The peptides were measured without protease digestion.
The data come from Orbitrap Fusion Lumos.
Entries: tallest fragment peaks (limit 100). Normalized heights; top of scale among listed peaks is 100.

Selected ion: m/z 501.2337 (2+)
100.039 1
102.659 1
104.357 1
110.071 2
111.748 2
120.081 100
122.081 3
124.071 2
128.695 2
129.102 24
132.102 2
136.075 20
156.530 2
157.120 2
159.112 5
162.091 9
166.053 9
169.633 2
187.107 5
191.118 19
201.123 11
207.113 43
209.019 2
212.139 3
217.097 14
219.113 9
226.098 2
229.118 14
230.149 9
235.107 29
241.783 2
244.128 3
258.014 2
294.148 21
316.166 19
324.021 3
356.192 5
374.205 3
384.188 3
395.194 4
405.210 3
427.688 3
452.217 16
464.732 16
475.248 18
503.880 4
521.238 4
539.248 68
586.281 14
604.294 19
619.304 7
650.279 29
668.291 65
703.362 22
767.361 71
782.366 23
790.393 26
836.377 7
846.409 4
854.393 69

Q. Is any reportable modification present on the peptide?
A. Yes, oxidation on M9.

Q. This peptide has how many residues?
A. 9 residues in total.

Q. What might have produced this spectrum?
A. FSVESGTKM(ox), 0.99

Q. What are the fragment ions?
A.
imm F 120.081
int(SV-CO) 159.112
y1 166.053
int(SV) 187.107
int(VE-CO) 201.123
a2 207.113
b2-H2O 217.097
int(VE) 229.118
y2-CH4SO 230.149
b2 235.107
y2 294.148
b3-H2O 316.166
int(SGTK) 374.205
y7^2 384.188
y3 395.194
y4 452.217
y5-CH4SO 475.248
y5-H2O 521.238
y5 539.248
y6-CH4SO 604.294
y6-H2O 650.279
y6 668.291
y7-CH4SO 703.362
y7 767.361
y8-CH4SO 790.393
y8-H2O 836.377
y8 854.393

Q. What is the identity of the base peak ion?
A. m/z: 120.081 | Ion: imm F | Description: the immonium ion of phenylalanine

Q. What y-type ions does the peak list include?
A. y1, y2, y3, y4, y5, y6, y7 and y8.